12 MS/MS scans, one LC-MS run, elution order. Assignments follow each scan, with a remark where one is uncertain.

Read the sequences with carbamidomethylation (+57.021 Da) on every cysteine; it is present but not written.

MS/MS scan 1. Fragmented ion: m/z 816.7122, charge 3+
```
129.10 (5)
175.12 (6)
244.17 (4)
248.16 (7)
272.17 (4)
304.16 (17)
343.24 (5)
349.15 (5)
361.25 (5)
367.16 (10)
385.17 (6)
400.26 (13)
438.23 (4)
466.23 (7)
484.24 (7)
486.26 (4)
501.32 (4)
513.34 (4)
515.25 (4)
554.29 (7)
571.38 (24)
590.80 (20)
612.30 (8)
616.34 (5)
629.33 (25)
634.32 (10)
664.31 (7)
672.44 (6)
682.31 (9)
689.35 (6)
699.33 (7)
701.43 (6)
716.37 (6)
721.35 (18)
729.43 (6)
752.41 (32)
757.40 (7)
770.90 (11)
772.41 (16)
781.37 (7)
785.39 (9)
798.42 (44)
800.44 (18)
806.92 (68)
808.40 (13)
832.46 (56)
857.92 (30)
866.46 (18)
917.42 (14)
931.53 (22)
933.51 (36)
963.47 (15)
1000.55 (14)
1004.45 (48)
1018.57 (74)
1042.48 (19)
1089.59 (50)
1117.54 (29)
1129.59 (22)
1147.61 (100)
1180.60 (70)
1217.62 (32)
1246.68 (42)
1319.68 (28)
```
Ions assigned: y1 +R at 175.12 | y5 at 501.32 | y6 +D at 616.34 | y7 +L at 729.43 | y11 at 1180.60 | y11++ at 590.80 | y12++ +S at 634.32 | y14++ +SS at 721.35 | y17++ +SSV at 857.92
Suggested sequence: DGTCAQVSSVSSSPCGHLDAAALR picked at isotope +2
Confidence in the match: 90%
Not ruled out: none
Source protein: SWI/SNF-related matrix-associated actin-dependent regulator of chromatin, putative (BN1205_059090, A0A125YKZ7); Neutral mass: 2447.115 Da (M+2 peak)

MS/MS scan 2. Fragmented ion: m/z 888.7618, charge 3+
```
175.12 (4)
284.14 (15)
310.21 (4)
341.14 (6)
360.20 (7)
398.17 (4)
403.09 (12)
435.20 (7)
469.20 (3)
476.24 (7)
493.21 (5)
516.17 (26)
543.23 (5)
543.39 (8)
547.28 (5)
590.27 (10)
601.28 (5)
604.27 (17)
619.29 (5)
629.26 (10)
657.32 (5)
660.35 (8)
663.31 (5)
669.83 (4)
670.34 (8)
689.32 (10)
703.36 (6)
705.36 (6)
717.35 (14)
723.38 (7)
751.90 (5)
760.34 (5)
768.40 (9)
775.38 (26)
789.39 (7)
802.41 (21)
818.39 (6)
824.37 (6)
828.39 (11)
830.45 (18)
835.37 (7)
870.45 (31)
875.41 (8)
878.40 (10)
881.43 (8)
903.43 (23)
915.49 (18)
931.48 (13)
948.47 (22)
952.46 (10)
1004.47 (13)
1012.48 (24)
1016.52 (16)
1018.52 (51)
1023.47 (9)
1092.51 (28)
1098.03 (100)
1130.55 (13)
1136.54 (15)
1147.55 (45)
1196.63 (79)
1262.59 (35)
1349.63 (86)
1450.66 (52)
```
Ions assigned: y4 at 476.24 | y6 +AI at 660.35 | y7 +D at 775.38 | y8 +Q at 903.43 | y9 +L at 1016.52 | y10 +N at 1130.55 | y19++ at 1098.03 | b6 at 469.20 | b16++ at 824.37 | b8-H2O at 619.29
Suggested sequence: AGGPADPAEHPEKFENLQDAIEAEK picked at isotope +1
Confidence in the match: 90%
Not ruled out: none
Source protein: Beta'-coat protein (TGRH88_042220, A0A7J6JZN0); Neutral mass: 2663.264 Da (M+1 peak)

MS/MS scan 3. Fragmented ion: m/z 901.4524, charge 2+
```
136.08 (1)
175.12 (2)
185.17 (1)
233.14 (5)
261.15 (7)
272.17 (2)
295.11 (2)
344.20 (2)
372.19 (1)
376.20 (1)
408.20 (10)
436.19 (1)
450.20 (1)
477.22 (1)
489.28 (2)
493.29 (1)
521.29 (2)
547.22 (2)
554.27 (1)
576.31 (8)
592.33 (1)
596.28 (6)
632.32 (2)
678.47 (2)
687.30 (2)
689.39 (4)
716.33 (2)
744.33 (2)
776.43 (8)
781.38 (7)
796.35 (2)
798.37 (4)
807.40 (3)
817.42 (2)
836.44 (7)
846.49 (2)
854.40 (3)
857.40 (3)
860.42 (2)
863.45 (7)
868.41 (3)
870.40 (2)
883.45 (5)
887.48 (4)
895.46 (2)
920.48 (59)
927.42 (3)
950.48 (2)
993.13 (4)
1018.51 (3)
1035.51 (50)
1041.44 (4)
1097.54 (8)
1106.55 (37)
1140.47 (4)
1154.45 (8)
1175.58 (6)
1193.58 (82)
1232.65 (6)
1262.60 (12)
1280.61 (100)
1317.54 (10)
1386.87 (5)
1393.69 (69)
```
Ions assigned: y1 +R at 175.12 | y4 +SQV at 489.28 | y5 +S at 576.31 | y6 +L at 689.39 | y7 +S at 776.43 | y9 +GS at 920.48 | y10 +D at 1035.51 | y11 +A at 1106.55 | y12 +S at 1193.58 | y13 +S at 1280.61 | y14 +L at 1393.69 | b3 +LFM[Oxidation] at 408.20 | y12-H2O at 1175.58 | y13-H2O at 1262.60 | b3-CH4SO at 344.20 | int FM[Oxidation] at 295.11
Suggested sequence: LFM[Oxidation]LSSADGSSLSSQVR picked at isotope +1
Confidence in the match: 99%
Not ruled out: none
Source protein: EGF family domain-containing protein (BN1205_013540, A0A125YRE7); Neutral mass: 1800.890 Da (M+1 peak)

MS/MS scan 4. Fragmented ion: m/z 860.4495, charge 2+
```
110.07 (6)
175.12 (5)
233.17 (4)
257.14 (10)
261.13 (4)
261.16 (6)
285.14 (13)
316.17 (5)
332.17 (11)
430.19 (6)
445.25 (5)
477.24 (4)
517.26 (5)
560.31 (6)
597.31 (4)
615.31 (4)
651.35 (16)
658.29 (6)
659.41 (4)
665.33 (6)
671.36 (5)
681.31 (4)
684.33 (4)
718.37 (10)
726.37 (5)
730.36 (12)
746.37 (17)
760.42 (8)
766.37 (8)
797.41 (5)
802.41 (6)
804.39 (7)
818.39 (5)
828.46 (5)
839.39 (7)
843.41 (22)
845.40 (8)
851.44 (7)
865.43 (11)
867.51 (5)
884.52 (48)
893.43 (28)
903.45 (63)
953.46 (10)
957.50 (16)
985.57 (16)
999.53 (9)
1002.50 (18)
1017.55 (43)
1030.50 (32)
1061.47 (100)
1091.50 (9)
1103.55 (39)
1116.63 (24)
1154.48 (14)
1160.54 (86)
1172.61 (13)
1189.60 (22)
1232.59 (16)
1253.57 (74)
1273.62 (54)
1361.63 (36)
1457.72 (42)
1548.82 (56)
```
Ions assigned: y1 +R at 175.12 | y4 +MNP at 517.26 | y7 +AQE at 845.40 | y9 +SE at 1061.47 | y10 +V at 1160.54 | y11 +L at 1273.62 | b2 +LM[Oxidation] at 261.13 | b3 +A at 332.17 | b4 +L at 445.25
Suggested sequence: LM[Oxidation]ALLVSEAQEMNPR picked at isotope +2
Confidence in the match: 90%
Not ruled out: none
Source protein: N-acetylgalactosaminide beta-1,3-galactosyltransferase (BN1205_091825, A0A125YWA4); Neutral mass: 1718.884 Da (M+2 peak)

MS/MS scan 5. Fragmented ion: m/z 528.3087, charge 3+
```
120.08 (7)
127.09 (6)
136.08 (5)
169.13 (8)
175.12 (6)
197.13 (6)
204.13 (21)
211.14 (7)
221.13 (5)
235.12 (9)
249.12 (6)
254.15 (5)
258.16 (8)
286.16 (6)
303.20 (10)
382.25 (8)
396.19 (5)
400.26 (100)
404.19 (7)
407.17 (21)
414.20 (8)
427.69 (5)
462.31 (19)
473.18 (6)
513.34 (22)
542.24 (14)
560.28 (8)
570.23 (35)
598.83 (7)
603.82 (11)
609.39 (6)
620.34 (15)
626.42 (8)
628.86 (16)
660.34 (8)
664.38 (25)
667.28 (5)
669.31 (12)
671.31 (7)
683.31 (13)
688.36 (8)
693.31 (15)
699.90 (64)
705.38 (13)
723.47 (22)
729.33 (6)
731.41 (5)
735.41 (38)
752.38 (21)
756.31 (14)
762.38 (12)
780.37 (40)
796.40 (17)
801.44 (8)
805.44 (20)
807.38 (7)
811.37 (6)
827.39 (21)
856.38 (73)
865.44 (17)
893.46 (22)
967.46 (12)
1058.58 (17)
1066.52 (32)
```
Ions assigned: y1 +R at 175.12 | y8++ at 462.31 | y10++ +W[Dioxidation]D at 628.86 | y11++ +A at 664.38 | y12++ +A at 699.90 | y13++ +A at 735.41 | y5-NH3 at 609.39 | y10-NH3++ at 620.34
Suggested sequence: LAAAW[Dioxidation]DALIVRPVR
Confidence in the match: 85%
Not ruled out: none
Precursor mass error: +3.3 ppm; Source protein: ADP-dependent glucokinase (ADPGK, Q9BRR6); Neutral mass: 1581.904 Da

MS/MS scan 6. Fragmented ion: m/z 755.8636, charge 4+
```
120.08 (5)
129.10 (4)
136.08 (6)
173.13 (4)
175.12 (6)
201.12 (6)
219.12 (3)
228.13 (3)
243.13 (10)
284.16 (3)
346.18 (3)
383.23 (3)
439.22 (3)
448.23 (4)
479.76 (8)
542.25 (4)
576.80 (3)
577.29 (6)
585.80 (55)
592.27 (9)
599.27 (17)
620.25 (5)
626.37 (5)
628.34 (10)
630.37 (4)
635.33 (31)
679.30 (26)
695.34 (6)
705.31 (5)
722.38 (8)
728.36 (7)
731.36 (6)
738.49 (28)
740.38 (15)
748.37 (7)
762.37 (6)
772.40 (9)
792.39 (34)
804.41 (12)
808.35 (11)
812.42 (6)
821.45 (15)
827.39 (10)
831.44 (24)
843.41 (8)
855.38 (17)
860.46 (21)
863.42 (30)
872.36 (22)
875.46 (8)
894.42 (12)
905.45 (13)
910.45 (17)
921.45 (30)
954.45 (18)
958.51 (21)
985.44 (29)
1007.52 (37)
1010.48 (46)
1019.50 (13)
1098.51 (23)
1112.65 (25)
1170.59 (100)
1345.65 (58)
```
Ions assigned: y5 at 592.27 | y6 +S at 679.30 | y7 +L at 792.39 | y8 +A at 863.42 | y9 +F at 1010.48 | b7 at 695.34 | b8 +C at 855.38 | b9 +V at 954.45 | b11++ +QD at 599.27 | y1-H2O at 129.10 | imm(F) at 120.08
Suggested sequence: ALTGHSQCVQDVVINSDGQFALSGSWDK picked at isotope +1
Confidence in the match: 85%
Not ruled out: none
Source protein: Guanine nucleotide-binding protein (BN1205_037410, A0A0F7VB49); Neutral mass: 3019.425 Da (M+1 peak)

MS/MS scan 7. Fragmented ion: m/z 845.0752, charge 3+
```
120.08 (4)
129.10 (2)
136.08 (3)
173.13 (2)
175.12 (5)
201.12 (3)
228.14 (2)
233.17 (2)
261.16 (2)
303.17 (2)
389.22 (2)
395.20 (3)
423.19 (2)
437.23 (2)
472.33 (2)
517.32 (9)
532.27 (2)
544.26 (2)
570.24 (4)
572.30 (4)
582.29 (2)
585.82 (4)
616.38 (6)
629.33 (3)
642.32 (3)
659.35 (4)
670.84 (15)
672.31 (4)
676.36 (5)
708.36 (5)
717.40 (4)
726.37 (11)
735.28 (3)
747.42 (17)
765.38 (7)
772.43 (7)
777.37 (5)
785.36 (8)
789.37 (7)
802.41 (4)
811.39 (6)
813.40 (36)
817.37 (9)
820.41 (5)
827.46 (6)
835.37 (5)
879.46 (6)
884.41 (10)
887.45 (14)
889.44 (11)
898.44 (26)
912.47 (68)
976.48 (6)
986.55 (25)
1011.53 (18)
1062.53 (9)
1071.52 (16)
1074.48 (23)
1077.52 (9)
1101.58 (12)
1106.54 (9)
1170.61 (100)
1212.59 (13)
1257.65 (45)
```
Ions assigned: y1 +R at 175.12 | y2 +Q at 303.17 | y4 +TL at 517.32 | y5 +V at 616.38 | y6 +M at 747.42 | b2 +FL at 261.16 | b3 +Q at 389.22 | b7 at 820.41 | b10 +SVA at 1077.52 | a2 at 233.17 | imm(F) at 120.08
Suggested sequence: FLQTSGWSVAESDNNM[Oxidation]MVTLQR picked at isotope +3
Confidence in the match: 65%
Not ruled out: none
Neutral mass: 2532.204 Da (M+3 peak)

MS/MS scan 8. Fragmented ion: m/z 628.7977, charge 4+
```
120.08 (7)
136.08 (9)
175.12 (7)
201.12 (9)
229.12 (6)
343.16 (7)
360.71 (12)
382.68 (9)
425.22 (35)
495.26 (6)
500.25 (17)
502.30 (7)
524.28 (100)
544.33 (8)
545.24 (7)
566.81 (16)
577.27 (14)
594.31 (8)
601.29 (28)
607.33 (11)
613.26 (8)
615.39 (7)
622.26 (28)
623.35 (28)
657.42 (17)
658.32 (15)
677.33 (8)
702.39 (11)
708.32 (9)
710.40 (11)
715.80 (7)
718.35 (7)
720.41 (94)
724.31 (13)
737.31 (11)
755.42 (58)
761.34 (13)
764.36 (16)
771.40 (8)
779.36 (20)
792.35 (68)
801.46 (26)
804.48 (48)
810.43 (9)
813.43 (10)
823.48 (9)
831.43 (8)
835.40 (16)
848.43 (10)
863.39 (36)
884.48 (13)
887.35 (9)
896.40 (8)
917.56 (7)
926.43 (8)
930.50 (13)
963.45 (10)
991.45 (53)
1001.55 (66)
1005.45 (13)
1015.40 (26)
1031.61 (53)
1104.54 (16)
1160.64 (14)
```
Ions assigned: no assignments
Suggested sequence: unassigned
Neutral mass: 2511.162 Da

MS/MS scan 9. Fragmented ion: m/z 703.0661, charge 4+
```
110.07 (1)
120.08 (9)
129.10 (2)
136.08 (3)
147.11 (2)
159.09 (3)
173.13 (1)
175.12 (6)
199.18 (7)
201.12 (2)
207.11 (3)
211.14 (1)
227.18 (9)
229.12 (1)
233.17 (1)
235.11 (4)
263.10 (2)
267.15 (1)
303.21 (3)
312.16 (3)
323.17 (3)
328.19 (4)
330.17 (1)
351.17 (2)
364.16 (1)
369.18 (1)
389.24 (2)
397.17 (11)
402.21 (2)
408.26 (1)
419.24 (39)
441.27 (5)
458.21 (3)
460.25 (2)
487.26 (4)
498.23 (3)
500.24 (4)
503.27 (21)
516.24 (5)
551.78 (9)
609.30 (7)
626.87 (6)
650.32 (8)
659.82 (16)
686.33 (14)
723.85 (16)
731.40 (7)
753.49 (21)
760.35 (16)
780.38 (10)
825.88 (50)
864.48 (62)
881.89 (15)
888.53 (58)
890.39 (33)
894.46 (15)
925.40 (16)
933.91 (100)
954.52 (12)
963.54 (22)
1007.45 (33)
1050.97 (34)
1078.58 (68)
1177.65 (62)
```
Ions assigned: y1 +R at 175.12 | y2 +K at 303.21 | y7++ at 487.26 | y8++ +E at 551.78 | y9++ +D at 609.30 | y10++ +T at 659.82 | y12++ +NW[Dioxidation] at 825.88 | y14++ +SE at 933.91 | y15++ +F at 1007.45 | y16++ +S at 1050.97 | y11-NH3++ at 760.35 | y13-NH3++ at 881.89 | b4-H2O at 397.17 | int LD-CO at 201.12 | int FS-CO at 207.11 | int LD at 229.12 | int FS at 235.11 | int DF at 263.10 | imm(F) at 120.08 | imm(W) at 159.09
Suggested sequence: EGLDFFSFSENW[Dioxidation]TDEEREQQKR
Confidence in the match: 90%
Not ruled out: none
Precursor mass error: +3.2 ppm; Neutral mass: 2808.235 Da

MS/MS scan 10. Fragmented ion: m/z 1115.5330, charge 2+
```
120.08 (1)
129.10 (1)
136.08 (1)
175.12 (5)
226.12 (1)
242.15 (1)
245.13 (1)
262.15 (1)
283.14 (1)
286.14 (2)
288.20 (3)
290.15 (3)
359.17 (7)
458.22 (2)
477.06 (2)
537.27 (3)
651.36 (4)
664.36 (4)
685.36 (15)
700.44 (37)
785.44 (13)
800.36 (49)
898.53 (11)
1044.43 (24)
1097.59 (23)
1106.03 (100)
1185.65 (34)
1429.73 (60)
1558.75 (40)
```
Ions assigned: y1 +R at 175.12 | y2 +D at 290.15 | y6 at 800.36 | y8 +ED at 1044.43 | b3 +RSD at 359.17 | b7 at 785.44 | b8 +L at 898.53 | b11 +ATD at 1185.65 | b13 +ED at 1429.73 | b14-H2O at 1558.75 | precursor-H2O++ at 1106.03 | imm(F) at 120.08 | imm(Y) at 136.08
Suggested sequence: RSDLLSLLATDEDFYAEDR picked at isotope +1
Confidence in the match: 90%
Not ruled out: none
Source protein: Serine/Arginine-related protein53 domain-containing (BN1205_096590, A0A125YNE3); Neutral mass: 2229.051 Da (M+1 peak)

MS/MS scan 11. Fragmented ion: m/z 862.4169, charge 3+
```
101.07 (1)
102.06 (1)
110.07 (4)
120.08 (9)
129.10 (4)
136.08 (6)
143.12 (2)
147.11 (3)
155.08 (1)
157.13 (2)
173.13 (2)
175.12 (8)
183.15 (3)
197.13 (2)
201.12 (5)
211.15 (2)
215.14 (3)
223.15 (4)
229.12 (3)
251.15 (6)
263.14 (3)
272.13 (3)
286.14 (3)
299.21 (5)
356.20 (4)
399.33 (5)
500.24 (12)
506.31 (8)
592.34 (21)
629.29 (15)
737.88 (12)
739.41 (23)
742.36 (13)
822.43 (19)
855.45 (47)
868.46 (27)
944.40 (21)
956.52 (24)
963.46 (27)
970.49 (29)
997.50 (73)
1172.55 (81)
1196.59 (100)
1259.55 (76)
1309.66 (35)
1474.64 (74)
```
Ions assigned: y1 +R at 175.12 | y4 +GMH at 500.24 | y5 +E at 629.29 | y6 +I at 742.36 | y7 +L at 855.45 | y8 +D at 970.49 | y10 +SD at 1172.55 | y13 +SQS at 1474.64 | b2 +HL at 251.15 | b5 +LEV at 592.34 | b6 +F at 739.41 | b7 +E at 868.46 | b8 +E at 997.50 | a2 at 223.15 | int IS at 201.12 | int EV at 229.12 | imm(Q) at 101.07 | imm(E) at 102.06 | imm(H) at 110.07 | imm(F) at 120.08
Suggested sequence: HLLEVFEEISQSSDDLIEGMHR picked at isotope +1
Confidence in the match: 95%
Not ruled out: none
Source protein: Dolichyl-diphosphooligosaccharide--protein glycosyltransferase subunit 1 (BN1205_046775, V4ZL48); Neutral mass: 2584.229 Da (M+1 peak)

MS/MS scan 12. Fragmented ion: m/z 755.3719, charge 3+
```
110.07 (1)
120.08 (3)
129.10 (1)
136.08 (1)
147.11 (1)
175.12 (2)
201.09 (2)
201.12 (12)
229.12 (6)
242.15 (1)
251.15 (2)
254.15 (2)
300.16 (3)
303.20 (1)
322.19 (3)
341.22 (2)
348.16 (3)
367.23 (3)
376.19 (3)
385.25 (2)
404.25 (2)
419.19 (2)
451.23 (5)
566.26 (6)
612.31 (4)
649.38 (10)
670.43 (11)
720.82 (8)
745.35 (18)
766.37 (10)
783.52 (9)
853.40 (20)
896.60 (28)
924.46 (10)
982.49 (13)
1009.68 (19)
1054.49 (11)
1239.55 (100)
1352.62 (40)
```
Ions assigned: y1 +R at 175.12 | y2 +F at 322.19 | y3 +E at 451.23 | y4 +D at 566.26 | y6 +SL at 766.37 | y7 +S at 853.40 | y11 at 1239.55 | y12 +L at 1352.62 | y13++ +H at 745.35 | y17++ at 982.49 | b2 +DL at 229.12 | b3 +A at 300.16 | a2 at 201.12 | int AE at 201.09 | int HL at 251.15 | int AEF at 348.16 | imm(H) at 110.07 | imm(F) at 120.08
Suggested sequence: DLAEFVVHLGEEASSLDEFR picked at isotope +1
Confidence in the match: 99%
Not ruled out: none
Source protein: RNA helicase (BN1205_096380, B9PK74); Neutral mass: 2263.094 Da (M+1 peak)

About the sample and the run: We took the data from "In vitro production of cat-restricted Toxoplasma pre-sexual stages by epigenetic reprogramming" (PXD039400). The study covers Homo sapiens and Toxoplasma gondii RH. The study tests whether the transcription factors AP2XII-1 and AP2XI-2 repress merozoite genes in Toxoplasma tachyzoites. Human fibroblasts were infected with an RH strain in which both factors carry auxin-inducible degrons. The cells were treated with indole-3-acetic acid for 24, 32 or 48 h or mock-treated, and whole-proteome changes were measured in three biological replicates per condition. Conditions of this sample: strain: RH AP2XII-1 mAID / AP2XI-2 mAID; material: infected human foreskin fibroblast cells; genotype: AP2XII-1 and AP2XI-2 conditional double knockdown (auxin-inducible degron); treatment: indole-3-acetic acid (AP2 depletion); time: 48 h; medium: DMEM with 10% fetal bovine serum. Digestion of the proteins employed trypsin. Measured on Q Exactive HF.